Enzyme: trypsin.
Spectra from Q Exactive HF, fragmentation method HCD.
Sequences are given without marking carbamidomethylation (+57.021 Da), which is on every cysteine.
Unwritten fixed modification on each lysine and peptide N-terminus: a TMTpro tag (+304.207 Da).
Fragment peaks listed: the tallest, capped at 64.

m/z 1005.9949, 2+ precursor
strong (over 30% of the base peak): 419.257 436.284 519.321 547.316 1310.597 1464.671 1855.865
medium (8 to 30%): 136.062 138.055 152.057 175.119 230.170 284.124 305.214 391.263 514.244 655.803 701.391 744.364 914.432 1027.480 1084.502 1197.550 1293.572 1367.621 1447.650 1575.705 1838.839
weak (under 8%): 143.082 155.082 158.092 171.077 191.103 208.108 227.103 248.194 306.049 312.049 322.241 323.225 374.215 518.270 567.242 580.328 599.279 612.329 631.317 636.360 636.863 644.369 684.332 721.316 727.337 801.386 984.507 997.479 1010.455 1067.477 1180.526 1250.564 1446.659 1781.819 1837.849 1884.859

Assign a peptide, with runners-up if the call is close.
1. NQPGP(ox)P(ox)GP(ox)P(ox)GP(ox)P(ox)GSAGAR	high

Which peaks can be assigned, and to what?
175.119 is y1, 374.215 is y4, 518.270 is y6, 631.317 is y7, 744.364 is y8, 801.386 is y9, 914.432 is y10, 1027.480 is y11, 514.244 is y11++, 1084.502 is y12, 1197.550 is y13, 599.279 is y13++, 1310.597 is y14, 655.803 is y14++, 1367.621 is y15, 1464.671 is y16, 419.257 is b1, 547.316 is b2, 644.369 is b3, 701.391 is b4, 984.507 is b7, 158.092 is y1-NH3, 727.337 is y8-NH3, 1010.455 is y11-NH3, 1067.477 is y12-NH3, 1180.526 is y13-NH3, 1293.572 is y14-NH3, 1446.659 is y16-H2O, 1447.650 is y16-NH3, 1575.705 is y17-NH3, 391.263 is a1, 519.321 is a2, 997.479 is precursor-NH3++, 143.082 is internal GP(ox)-CO, 155.082 is internal PG, 171.077 is internal GP(ox), 227.103 is internal P(ox)P(ox), 284.124 is internal GP(ox)P(ox), 567.242 is internal P(ox)P(ox)GP(ox)P(ox)G, 305.214 is whole tag

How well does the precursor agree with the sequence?
The calculated m/z equals 1005.9936; accordingly, the error equals +1.2 ppm.

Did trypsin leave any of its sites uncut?
Zero missed sites.

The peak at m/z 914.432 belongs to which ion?
m/z 914.432 is labelled y10, which refers to the last 10 residues (PGPPGSAGAR), charge 1+.